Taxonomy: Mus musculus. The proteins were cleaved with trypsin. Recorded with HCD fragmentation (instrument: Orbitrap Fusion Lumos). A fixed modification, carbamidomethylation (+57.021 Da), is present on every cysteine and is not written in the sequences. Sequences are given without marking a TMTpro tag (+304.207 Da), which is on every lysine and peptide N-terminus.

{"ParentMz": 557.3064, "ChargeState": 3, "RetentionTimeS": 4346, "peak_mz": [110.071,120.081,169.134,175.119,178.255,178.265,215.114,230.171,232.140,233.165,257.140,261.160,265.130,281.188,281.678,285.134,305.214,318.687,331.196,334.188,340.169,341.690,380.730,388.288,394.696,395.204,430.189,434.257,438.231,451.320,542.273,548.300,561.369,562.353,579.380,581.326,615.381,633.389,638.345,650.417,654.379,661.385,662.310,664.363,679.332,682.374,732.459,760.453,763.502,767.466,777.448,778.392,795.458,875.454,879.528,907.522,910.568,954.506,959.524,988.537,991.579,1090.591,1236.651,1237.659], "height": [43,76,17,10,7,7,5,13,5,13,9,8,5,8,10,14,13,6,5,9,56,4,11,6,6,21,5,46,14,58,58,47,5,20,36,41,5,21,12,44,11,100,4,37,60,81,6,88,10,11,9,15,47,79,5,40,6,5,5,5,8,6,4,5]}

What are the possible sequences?
EFTLPVHFYGR [confident, 99%]

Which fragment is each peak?
y1 +R 175.119; y2 +G 232.140; y3 +Y 395.204; y4 +F 542.273; y5 +H 679.332; y5 2+ 340.169; y6 +V 778.392; y7 +P 875.454; y7 2+ 438.231; y8 +L 988.537; y10 +FT 1236.651; b1 +E 434.257; b2 +F 581.326; b3 +T 682.374; b4 +L 795.458; b6 +PV 991.579; y2-NH3 215.114; y5-NH3 662.310; b3-H2O 664.363; b4-H2O 777.448; a3 654.379; a4 767.466; internal HF-CO 257.140; internal HF 285.134; internal PVH 334.188; H immonium 110.071; F immonium 120.081; intact tag 305.214; y10 iso1 1237.659

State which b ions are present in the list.
b1, b2, b3, b4 and b6.

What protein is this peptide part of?
Glycogen phosphorylase, muscle form (Pygm, Q9WUB3), residues 196 to 206 (shared; other genes: 1).

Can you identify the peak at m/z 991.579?
For m/z 991.579, the assignment is b6: the first 6 residues (EFTLPV), charge 1+.